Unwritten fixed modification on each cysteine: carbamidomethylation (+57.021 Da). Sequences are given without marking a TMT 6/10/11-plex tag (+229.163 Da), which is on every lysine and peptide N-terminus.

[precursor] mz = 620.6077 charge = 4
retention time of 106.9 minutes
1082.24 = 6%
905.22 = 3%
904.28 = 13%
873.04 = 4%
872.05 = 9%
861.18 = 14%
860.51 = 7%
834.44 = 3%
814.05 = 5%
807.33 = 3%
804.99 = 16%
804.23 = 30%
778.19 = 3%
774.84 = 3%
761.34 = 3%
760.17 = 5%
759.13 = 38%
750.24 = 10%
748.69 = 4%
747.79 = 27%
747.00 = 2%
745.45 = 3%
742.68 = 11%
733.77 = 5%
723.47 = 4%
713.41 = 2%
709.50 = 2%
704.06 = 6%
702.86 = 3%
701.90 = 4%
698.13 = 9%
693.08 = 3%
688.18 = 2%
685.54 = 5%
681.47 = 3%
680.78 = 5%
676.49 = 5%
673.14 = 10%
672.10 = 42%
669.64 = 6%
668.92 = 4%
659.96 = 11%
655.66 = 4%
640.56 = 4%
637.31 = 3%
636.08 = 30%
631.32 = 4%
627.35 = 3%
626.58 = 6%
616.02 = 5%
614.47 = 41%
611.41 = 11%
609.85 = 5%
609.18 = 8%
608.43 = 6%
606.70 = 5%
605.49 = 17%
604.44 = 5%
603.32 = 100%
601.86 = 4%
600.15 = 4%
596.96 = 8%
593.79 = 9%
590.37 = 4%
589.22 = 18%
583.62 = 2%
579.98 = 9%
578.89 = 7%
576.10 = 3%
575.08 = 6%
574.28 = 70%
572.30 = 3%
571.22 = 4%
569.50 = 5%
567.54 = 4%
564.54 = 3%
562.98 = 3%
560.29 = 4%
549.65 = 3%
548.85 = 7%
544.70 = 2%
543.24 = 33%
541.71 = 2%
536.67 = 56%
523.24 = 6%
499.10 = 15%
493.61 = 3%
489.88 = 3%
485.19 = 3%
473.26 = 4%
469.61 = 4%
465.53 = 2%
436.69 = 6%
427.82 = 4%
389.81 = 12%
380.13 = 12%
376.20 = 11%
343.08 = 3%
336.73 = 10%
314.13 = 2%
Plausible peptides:
* LVSRPQDALEGVILSPSLEAR | 99%
Modified residues: only the fixed ones
Calculated mass: 2478.4009 Da
Precursor mass error: +0.3 ppm
Measured neutral mass: 2478.402 Da
Order taken from the database: L1-R4, P5-L9, E10-G11, P16-R21
Matched peaks:
  336.73 y6++
  380.13 y7++
  543.24 y10++
  605.49 b9++
  636.08 y12++
  672.10 y6
  673.14 y6 isotope
  685.54 b4
  747.79 b12++
  759.13 y7
  760.17 y7 isotope
  861.18 b14++

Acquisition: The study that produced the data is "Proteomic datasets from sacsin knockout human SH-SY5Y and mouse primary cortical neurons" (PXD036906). Species: Mus musculus. The proteins underwent trypsin digestion. Fragmentation | CID. Fragment masses are of low resolution, good to about 0.5 m/z.